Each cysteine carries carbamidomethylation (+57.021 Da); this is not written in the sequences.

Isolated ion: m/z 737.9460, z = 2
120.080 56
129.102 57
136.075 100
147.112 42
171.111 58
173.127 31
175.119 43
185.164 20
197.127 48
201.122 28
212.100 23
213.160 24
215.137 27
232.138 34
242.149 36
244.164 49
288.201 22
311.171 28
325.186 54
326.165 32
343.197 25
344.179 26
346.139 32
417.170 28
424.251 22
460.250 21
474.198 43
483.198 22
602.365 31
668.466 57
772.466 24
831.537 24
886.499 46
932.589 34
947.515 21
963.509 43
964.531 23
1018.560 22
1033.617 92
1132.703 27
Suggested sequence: LGATVTTYPLLVVK
Confidence in the match: 0.99
Not ruled out: n/a
Mods: none
Theoretical neutral mass: 1473.8807 Da
Explained intensity: 43%
Cleavages seen: 8 of 13
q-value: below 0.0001
Ions assigned: [(136.075, "Y immonium"), (1033.617, "y9+"), (171.111, "b2+"), (129.102, "y1-H2O+"), (668.466, "y6+"), (325.186, "b4-H2O+"), (147.112, "y1+"), (242.149, "b3+"), (932.589, "y8+"), (1132.703, "y10+"), (343.197, "b4+"), (831.537, "y7+"), (424.251, "b5-H2O+")]

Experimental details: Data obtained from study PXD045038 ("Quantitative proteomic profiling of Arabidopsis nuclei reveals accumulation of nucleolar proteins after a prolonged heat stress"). The sample is from Arabidopsis thaliana. The sample: strain: Col-0; material: seedling nuclei; time: 15-day-old seedlings; medium: MS medium with 1% sucrose; extract: nuclear protein extract. enzyme=trypsin. The mass spectrometer was Q Exactive Plus.